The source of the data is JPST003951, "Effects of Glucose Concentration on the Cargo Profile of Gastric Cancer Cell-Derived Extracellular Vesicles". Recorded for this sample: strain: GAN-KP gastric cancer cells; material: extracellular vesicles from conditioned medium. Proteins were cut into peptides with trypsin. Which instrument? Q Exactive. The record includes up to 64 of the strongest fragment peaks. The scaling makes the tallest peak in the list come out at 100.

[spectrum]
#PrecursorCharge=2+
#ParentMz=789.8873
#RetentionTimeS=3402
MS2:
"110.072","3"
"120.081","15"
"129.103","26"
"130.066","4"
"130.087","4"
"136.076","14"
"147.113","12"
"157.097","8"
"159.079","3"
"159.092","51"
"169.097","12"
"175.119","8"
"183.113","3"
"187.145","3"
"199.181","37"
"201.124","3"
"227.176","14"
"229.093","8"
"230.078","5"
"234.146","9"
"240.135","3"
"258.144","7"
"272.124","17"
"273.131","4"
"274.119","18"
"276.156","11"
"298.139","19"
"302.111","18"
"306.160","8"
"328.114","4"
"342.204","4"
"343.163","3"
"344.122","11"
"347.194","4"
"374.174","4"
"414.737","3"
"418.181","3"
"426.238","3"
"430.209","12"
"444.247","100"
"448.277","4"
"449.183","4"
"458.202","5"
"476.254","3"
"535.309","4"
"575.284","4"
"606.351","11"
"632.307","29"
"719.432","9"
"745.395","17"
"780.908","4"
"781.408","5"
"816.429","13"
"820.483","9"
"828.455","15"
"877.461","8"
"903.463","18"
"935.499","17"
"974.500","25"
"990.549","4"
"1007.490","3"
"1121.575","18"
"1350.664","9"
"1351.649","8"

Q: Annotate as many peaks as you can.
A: immonium F (120.081); a2 (129.103); y1-NH3 (130.087); y1 (147.113); b2 (157.097); int AS (159.079); immonium W (159.092); int PA (169.097); y2-H2O (258.144); b3 (272.124); y2 (276.156); int PAE (298.139); y3 (347.194); y4-H2O (426.238); a4 (430.209); y4 (444.247); int DWF (449.183); b4 (458.202); y5 (575.284); y6 (632.307); y7 (745.395); y8 (816.429); y9 (903.463); y10 (974.500); y11 (1121.575)

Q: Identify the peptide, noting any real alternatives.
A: GVDWFASAIGMPAEK 99%

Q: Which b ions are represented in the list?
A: b2, b3 and b4.

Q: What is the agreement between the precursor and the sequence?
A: m/z (calc) = 789.8847; error = +3.3 ppm.

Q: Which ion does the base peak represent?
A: m/z: 444.247 | Ion: y4 | Description: the last 4 residues (PAEK), charge 1+